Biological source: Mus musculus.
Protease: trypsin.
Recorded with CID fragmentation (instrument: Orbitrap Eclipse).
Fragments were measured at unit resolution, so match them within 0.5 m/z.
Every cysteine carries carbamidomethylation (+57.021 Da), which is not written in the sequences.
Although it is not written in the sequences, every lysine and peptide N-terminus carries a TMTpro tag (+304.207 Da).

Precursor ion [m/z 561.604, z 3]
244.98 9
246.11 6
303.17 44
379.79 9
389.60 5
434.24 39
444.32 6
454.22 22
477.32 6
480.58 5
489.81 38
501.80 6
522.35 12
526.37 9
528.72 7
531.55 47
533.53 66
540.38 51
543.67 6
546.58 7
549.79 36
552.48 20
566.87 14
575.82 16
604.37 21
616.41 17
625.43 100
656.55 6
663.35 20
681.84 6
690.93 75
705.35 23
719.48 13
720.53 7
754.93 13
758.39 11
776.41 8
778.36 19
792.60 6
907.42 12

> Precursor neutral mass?
1681.790 Da, i.e. (m/z − 1.00728) × 3.

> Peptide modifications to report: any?
The answer is no.

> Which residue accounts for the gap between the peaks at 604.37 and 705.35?
That is a gap of 100.98, so it matches threonine (T) (residue mass 101.05).

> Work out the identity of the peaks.
303.17 [y(3)], 434.24 [y(4)], 604.37 [y(6)], 705.35 [y(7)], 776.41 [y(8)], 477.32 [b(2)], 663.35 [b(4)], 778.36 [b(5)], 907.42 [b(6)], 454.22 [b(6)(2+)], 489.81 [b(7)(2+)], 540.38 [b(8)(2+)], 625.43 [b(10)(2+)], 690.93 [b(11)(2+)], 719.48 [b(12)(2+)], 754.93 [b(13)(2+)], 758.39 [y(8)-18], 379.79 [y(8)-18(2+)], 444.32 [y(9)-18(2+)], 501.80 [y(10)-18(2+)], 531.55 [b(8)-18(2+)], 616.41 [b(10)-18(2+)], 681.84 [b(11)-18(2+)]

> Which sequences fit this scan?
GDGEDEATAVMGAR (near certain)

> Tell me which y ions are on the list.
y3, y4, y6, y7 and y8.

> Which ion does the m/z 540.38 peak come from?
The signal at m/z 540.38 is annotated b(8)(2+): the first 8 residues (GDGEDEAT), charge 2+.